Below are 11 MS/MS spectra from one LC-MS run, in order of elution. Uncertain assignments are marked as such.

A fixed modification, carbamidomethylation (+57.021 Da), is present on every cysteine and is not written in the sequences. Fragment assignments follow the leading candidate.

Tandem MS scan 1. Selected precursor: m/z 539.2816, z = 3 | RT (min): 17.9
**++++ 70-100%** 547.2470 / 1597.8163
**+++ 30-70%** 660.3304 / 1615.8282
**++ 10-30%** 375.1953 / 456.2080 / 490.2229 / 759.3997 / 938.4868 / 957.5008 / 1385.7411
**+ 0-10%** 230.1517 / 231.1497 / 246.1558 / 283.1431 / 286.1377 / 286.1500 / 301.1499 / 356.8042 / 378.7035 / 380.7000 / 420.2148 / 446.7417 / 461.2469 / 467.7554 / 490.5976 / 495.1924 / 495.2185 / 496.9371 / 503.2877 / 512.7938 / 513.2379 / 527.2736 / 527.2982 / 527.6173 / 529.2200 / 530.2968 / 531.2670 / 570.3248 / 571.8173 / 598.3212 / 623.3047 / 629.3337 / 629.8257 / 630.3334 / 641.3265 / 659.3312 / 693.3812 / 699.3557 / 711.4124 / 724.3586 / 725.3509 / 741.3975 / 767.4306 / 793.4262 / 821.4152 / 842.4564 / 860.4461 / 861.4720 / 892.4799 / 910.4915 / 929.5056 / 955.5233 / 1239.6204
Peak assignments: no ion series assigned
Candidate: no confident match

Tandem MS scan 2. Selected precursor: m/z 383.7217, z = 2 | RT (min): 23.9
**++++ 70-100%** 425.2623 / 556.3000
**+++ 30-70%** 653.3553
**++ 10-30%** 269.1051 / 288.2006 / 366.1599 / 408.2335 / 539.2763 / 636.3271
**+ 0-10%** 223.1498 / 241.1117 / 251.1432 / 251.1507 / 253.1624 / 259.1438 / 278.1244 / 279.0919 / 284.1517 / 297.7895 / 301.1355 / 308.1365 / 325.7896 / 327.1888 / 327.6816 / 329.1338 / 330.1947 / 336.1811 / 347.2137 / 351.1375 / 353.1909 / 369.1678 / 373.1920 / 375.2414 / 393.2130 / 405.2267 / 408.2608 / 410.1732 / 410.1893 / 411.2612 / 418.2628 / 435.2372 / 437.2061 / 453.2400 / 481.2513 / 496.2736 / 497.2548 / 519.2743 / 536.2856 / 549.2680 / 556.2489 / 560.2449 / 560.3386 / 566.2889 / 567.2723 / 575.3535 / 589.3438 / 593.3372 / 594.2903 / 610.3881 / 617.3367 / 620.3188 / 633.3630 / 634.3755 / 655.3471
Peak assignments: no ion series assigned
Candidate: no reliable match

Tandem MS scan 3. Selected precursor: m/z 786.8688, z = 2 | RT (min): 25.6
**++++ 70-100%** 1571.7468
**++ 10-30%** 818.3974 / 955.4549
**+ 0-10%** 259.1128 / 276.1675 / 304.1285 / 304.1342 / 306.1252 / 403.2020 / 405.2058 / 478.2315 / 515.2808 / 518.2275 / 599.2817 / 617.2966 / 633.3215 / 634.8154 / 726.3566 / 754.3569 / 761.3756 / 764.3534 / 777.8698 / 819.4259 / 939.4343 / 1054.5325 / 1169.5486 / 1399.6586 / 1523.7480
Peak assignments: no ion series assigned
Candidate: no reliable match
Several fragments fit a peptide of similar m/z: TAMVDVHGQLDETR (2+), giving y2+ = 276.1675; b3+ = 304.1342; b4+ = 403.2020; y3+ = 405.2058; b5+ = 518.2275; b6+ = 617.2966; y5+ = 633.3215; b7+ = 754.3569; y6+ = 761.3756; y7+ = 818.3974; b9+ = 939.4343; y8+ = 955.4549; y9+ = 1054.5325; y10+ = 1169.5486; y12+ = 1399.6586

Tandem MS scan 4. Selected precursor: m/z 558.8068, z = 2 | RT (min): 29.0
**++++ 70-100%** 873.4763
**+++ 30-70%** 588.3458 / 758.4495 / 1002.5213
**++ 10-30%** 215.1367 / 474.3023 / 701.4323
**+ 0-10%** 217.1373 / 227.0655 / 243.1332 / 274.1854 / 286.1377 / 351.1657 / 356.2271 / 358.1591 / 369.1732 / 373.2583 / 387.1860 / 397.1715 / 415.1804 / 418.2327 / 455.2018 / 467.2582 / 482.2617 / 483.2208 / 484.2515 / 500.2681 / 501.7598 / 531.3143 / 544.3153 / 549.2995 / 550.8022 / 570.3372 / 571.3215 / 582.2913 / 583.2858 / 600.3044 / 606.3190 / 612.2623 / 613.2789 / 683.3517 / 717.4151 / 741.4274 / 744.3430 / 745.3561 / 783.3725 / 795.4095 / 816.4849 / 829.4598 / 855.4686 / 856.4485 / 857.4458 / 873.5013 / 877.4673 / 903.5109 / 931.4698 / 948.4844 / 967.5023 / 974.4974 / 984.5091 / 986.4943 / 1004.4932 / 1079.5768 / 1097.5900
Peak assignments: no ion series assigned
Candidate: unknown
Several fragments fit a peptide of similar m/z: IEDGLNTVVR (2+), giving b2+ = 243.1332; y2+ = 274.1854; b3+ = 358.1591; y3+ = 373.2583; b4+ = 415.1804; y4+ = 474.3023; y5+ = 588.3458; y6+ = 701.4323; y7+ = 758.4495; y8+ = 873.4763; y9+ = 1002.5213

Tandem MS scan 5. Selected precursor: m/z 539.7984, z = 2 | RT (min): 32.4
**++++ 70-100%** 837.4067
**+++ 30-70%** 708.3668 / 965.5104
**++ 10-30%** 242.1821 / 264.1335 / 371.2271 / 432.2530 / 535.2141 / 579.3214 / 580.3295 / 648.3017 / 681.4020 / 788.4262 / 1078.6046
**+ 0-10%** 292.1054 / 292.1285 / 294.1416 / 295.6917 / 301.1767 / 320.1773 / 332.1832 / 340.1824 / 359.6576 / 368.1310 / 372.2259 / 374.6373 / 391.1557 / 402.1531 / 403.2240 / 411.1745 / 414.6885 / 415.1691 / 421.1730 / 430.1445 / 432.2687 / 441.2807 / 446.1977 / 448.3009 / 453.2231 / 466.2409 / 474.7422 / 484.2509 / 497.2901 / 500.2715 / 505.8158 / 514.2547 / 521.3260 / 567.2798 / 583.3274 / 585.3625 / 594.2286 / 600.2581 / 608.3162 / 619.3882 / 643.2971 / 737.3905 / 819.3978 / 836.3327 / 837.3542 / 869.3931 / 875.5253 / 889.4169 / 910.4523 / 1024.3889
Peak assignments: no ion series assigned
Candidate: not identified

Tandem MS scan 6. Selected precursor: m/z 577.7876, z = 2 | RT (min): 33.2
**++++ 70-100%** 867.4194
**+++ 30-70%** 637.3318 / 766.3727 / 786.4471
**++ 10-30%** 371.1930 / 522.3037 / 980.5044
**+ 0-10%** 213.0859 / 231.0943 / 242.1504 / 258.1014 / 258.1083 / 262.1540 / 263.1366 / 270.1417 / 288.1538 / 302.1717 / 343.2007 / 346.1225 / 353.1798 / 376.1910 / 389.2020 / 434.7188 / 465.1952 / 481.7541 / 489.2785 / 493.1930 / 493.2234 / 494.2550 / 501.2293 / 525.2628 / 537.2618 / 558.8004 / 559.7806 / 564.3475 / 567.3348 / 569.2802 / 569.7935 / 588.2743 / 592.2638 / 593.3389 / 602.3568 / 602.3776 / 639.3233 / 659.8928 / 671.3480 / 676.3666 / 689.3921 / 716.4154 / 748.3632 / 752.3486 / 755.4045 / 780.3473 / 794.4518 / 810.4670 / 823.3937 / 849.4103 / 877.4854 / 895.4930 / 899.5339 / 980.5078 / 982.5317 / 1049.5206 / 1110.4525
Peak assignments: no ion series assigned
Candidate: no reliable match

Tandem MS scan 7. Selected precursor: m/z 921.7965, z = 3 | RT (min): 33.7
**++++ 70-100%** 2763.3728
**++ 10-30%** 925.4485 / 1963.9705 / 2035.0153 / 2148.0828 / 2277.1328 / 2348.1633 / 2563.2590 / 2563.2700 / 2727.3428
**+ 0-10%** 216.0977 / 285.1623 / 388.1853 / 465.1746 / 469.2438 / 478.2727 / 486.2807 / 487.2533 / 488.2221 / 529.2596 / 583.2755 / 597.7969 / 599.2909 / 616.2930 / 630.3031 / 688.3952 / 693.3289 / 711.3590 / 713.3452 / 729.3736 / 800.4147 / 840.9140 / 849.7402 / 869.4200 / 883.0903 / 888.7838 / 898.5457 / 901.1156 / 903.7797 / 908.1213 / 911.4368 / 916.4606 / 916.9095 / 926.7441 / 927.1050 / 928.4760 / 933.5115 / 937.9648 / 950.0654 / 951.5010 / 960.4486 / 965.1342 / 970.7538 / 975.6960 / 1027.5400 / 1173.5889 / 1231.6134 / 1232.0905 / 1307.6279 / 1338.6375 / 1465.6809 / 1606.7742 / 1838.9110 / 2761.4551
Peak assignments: no ion series assigned
Candidate: no peptide assigned
Several fragments fit a peptide of similar m/z: VTTNAEIAQVGTISANGDKEVGEM[+15.9949]IAK (3+), giving y4+ = 478.2727; b5+ = 487.2533; b6+ = 616.2930; b7+ = 729.3736; b8+ = 800.4147; b9+ = 928.4760; b10+ = 1027.5400

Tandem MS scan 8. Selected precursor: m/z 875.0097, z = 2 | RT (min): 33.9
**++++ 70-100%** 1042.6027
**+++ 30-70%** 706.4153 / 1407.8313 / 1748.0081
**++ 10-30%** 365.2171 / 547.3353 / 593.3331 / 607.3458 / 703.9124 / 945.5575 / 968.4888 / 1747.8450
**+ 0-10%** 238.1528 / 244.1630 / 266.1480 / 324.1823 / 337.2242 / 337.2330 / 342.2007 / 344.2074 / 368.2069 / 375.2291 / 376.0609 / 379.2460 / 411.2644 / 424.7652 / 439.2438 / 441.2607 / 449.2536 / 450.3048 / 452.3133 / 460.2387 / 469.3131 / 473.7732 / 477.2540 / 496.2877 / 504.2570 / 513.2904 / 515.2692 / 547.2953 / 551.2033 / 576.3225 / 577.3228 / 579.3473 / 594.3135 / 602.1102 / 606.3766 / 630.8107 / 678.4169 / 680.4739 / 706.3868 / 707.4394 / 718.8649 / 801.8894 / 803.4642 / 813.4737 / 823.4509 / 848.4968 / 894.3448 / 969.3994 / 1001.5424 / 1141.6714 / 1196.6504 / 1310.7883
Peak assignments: no ion series assigned
Candidate: unidentified
Several fragments fit a peptide of similar m/z: IDLPPAVPPPPNAPKPK (2+), giving b3+ = 342.2007; y4+ = 469.3131; b6+ = 607.3458; b7+ = 706.4153; b8+ = 803.4642; y8+ = 848.4968; y9+ = 945.5575; y10+ = 1042.6027; y11+ = 1141.6714

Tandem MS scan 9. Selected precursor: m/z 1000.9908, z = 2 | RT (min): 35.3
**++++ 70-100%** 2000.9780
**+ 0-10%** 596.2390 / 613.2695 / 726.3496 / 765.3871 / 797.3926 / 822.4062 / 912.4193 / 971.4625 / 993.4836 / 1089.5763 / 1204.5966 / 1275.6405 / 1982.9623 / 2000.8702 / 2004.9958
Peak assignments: parent+ = 2000.9780; y11+ = 1089.5763; b9+ = 912.4193; y12+ = 1204.5966; b8+ = 797.3926
Candidate: GANREPATDADIAAM[+15.9949]AAIAR (confidence 0.60)

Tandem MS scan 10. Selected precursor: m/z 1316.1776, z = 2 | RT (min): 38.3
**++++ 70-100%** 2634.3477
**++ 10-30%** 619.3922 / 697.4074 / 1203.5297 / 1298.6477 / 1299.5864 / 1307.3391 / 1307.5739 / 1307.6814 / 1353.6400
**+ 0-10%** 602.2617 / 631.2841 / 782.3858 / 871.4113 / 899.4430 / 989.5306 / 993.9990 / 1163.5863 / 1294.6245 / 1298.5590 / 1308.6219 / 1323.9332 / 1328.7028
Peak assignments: no ion series assigned
Candidate: not identified

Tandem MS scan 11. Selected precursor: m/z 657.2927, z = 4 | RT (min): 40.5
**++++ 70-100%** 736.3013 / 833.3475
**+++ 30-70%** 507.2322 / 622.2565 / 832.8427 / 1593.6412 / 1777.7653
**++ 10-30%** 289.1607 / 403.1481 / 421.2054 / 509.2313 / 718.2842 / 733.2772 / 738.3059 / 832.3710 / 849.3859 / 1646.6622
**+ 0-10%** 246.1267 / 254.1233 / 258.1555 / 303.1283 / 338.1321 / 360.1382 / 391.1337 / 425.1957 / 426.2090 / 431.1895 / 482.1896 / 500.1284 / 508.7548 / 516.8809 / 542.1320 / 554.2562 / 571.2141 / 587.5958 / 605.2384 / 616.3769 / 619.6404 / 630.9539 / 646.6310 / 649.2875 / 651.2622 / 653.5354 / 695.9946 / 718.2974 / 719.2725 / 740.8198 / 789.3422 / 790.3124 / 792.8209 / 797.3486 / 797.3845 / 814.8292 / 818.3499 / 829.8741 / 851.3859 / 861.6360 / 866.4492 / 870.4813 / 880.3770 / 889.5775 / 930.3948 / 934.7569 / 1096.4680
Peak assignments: no ion series assigned
Candidate: unassigned

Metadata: Source species: Caulobacter vibrioides NA1000. Conditions of this sample: strain: NA1000; material: whole cells. Digested with trypsin. The mass spectrometer used for acquisition was timsTOF Pro.